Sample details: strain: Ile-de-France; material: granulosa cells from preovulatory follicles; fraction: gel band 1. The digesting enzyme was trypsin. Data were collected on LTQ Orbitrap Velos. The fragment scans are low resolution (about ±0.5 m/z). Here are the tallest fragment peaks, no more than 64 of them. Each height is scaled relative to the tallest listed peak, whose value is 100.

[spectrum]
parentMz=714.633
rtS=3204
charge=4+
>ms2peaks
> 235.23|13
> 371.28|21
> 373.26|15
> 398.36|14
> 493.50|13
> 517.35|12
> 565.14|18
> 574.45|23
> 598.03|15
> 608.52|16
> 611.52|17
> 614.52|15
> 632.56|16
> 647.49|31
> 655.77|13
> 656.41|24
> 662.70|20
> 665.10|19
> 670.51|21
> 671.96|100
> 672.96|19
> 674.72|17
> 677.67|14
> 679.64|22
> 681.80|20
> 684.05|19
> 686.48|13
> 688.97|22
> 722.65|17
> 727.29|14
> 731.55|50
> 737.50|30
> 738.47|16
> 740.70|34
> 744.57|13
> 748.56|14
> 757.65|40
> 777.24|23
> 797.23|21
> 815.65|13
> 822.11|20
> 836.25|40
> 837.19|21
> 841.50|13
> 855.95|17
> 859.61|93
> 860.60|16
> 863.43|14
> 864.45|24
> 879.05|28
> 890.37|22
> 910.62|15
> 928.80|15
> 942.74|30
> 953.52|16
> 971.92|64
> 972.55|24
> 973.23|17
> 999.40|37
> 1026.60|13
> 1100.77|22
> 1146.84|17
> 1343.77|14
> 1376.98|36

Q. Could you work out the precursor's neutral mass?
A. The value is 2854.503 Da, the product of (m/z − 1.00728) and 4.

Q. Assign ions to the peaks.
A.
b3 398.36
b5 608.52
b10 2+ 632.56
y6 647.49
y12 2+ 671.96
b11 2+ 688.97
b6 or b18 3+ 737.50
y13 2+ 740.70
b12-H2O 2+ 748.56
b12 2+ 757.65
y14 2+ or b13-H2O 2+ 797.23
y8-H2O 841.50
b14 2+ 855.95
y8 859.61
y8 M+1 860.60
b15 2+ 942.74
b8 971.92
y9 972.55
b16 2+ 999.40
b9 1100.77
y10 1146.84
b11 1376.98

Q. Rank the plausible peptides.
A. LKRPIEFSEYIHPVC[+71.0371]LPDKETAAK
Reliability: strong, 85%
Alternative assignments: n/a